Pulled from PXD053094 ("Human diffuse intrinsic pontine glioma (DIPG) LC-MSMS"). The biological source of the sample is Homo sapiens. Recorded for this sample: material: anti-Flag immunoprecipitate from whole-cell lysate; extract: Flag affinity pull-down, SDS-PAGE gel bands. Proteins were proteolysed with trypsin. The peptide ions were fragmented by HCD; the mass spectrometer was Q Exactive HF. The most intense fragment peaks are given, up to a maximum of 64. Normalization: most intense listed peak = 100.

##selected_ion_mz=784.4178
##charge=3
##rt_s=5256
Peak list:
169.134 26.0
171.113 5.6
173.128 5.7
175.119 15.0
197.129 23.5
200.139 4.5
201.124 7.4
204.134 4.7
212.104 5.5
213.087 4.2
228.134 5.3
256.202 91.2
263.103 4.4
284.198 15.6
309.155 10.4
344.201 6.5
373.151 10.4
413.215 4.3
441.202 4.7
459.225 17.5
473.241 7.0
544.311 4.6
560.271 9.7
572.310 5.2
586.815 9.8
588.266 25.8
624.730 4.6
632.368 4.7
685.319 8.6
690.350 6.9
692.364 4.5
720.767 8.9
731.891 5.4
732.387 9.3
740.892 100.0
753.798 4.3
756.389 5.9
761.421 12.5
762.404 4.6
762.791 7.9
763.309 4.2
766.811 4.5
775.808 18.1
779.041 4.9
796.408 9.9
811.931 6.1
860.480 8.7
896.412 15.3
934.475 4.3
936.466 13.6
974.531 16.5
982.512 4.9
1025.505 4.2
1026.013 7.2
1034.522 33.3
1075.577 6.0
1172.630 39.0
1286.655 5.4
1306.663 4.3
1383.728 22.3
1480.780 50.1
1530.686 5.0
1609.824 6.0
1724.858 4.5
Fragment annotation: 175.119: y1 +R, 632.368: y5, 761.421: y6 +E, 860.480: y7 +V, 974.531: y8 +N, 1075.577: y9 +T, 1172.630: y10 +P, 586.815: y10++, 1286.655: y11 +N, 1383.728: y12 +P, 692.364: y12++, 1480.780: y13 +P, 740.892: y13++, 1609.824: y14 +E, 1724.858: y15 +D, 936.466: y16++ +F, 1034.522: y18++ +PV, 171.113: b1 +[+57.0215]-I, 284.198: b2 +L, 200.139: y3-NH3++, 731.891: y13-H2O++, 732.387: y13-NH3++, 796.408: y14-H2O++, 1025.505: y18-H2O++, 1026.013: y18-NH3++, 256.202: a2, 169.134: internal PV-CO, 173.128: internal SL-CO, 197.129: internal PV, 201.124: internal SL, 212.104: internal PN, 263.103: internal FD, 309.155: internal PPN, 459.225: internal PVFD, 588.266: internal PVFDE, 685.319: internal PVFDEP
Peptide call: [+57.0215]-ILPVFDEPPNPTNVEESLKR
ID confidence: more likely than not, 80%
Observed mass: 2350.232 Da